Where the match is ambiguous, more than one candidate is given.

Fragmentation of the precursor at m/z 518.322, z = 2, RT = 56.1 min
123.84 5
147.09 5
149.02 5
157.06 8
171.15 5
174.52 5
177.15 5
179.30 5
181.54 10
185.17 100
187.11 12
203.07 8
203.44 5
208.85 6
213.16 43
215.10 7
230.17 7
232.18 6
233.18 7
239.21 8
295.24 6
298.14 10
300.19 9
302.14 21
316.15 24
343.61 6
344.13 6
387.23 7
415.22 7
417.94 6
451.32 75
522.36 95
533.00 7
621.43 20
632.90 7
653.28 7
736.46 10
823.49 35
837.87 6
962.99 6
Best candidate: VLSDVAK(tmtpro) (prob. 98%)
Mods: a TMTpro tag on K7; Molecular formula: C40[13C]7H83N9[15N]2O14; Calculated monoisotopic mass: 1034.6297 Da; Intensity explained: 77%; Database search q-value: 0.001; From protein: Inositol 1,4,5-trisphosphate-gated calcium channel ITPR1 (Itpr1, P11881); Protein's organism: Mus musculus; Order taken from the database: V1-L2
Fragment annotation: 451.32 [y(1)]; 522.36 [y(2)]; 621.43 [y(3)]; 736.46 [y(4)]; 823.49 [y(5)]; 213.16 [b(2)]; 300.19 [b(3)]; 415.22 [b(4)]; 185.17 [a(2)]; 387.23 [a(4)]; 187.11 [int(DV-CO)]; 203.07 [int(SD)]; 215.10 [int(DV)]; 298.14 [int(LSD-H2O)]; 302.14 [int(SDV)]; 316.15 [int(LSD)]

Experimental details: The material is from Mus musculus. The sample: strain: Ts65Dn x B6C3F1 offspring; material: cerebral cortex synaptic fraction; extract: Triton-insoluble synaptic fraction. Digestion enzyme: trypsin. The instrument was Orbitrap Fusion.